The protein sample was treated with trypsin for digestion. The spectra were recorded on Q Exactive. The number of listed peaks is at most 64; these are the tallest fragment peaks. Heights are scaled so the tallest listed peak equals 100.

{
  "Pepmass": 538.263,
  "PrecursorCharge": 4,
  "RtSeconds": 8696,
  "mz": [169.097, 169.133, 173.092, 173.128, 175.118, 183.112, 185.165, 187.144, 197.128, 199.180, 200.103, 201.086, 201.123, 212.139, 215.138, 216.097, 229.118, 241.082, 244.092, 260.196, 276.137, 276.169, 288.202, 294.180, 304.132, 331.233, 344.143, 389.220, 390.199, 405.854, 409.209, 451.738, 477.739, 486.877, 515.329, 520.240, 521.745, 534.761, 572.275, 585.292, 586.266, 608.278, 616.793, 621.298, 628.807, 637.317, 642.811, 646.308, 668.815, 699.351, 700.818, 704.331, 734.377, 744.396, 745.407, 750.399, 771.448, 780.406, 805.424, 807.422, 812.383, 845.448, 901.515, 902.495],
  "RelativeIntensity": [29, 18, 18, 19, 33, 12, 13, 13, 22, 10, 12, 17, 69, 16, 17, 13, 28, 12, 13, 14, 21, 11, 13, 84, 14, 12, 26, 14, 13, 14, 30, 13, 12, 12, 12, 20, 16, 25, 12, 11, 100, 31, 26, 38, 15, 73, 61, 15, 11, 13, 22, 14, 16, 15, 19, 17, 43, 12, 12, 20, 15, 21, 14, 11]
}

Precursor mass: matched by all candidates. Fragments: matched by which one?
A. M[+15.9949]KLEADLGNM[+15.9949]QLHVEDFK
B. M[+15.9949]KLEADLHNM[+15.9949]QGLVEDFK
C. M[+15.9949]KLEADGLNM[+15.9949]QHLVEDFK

Selected: B, M[+15.9949]KLEADLHNM[+15.9949]QGLVEDFK.

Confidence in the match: confident
Identified fragments:
  212.139 b2-CH4SO
  276.137 b2
  276.169 y2-H2O
  294.180 y2
  344.143 internal VED
  389.220 b3
  405.854 b10+++
  409.209 y3
  477.739 b8++
  520.240 y4-H2O
  534.761 b9++
  572.275 b5-NH3
  608.278 b10++
  637.317 y5
  700.818 b12++
  704.331 b6
  750.399 y6
  807.422 y7